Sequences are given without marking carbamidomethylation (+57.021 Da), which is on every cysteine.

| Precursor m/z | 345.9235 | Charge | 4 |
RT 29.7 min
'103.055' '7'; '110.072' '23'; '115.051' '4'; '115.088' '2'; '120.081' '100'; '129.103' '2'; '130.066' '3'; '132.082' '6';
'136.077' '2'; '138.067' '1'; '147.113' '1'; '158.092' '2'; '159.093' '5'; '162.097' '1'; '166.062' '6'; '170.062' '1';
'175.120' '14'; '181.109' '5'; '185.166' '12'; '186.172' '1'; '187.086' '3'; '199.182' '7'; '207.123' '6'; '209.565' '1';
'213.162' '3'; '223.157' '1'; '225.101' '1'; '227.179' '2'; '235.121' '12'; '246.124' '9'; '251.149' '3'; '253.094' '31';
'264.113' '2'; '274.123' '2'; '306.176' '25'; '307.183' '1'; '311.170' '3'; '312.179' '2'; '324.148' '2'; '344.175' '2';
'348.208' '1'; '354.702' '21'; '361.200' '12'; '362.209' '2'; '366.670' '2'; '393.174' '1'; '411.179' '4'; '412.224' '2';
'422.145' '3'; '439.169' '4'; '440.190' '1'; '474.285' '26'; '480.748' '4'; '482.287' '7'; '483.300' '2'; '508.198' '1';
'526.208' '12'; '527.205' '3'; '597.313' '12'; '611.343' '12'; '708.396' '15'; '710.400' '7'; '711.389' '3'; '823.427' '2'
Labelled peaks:
immonium H: 110.072
immonium F: 120.081
y1-NH3: 158.092
immonium W: 159.093
y1: 175.120
int(PH-CO): 207.123
int(HL-CO): 223.157
int(HD-CO): 225.101
int(PH): 235.121
int(SW-CO): 246.124
int(HL): 251.149
int(HD): 253.094
int(SW): 274.123
y4²⁺: 306.176
int(WH): 324.148
y2-NH3: 344.175
int(PHL): 348.208
y5²⁺: 354.702
y2: 361.200
int(SWH): 411.179
y3: 474.285
y7²⁺: 480.748
int(SWHD): 526.208
y4: 611.343
y5: 708.396
y6: 823.427
Sequence: FSWHDPHLWR [99%]
Modified residues: none | Elemental formula: C67H85N19O14 | Error: +9.1 ppm | Source protein: Protein amnionless (AMN, Q9BXJ7) | Location: 110-119 | Observed mass: 1379.665 Da

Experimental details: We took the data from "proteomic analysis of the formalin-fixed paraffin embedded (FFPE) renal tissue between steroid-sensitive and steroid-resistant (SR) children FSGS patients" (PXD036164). Biological source: Homo sapiens. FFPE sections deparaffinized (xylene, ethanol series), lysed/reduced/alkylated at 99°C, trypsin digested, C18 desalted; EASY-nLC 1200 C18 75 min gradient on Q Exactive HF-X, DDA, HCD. Conditions of this sample: material: kidney biopsy, formalin-fixed paraffin-embedded; clinical group: focal segmental glomerulosclerosis (children). The proteins underwent trypsin digestion. Fragmentation = HCD.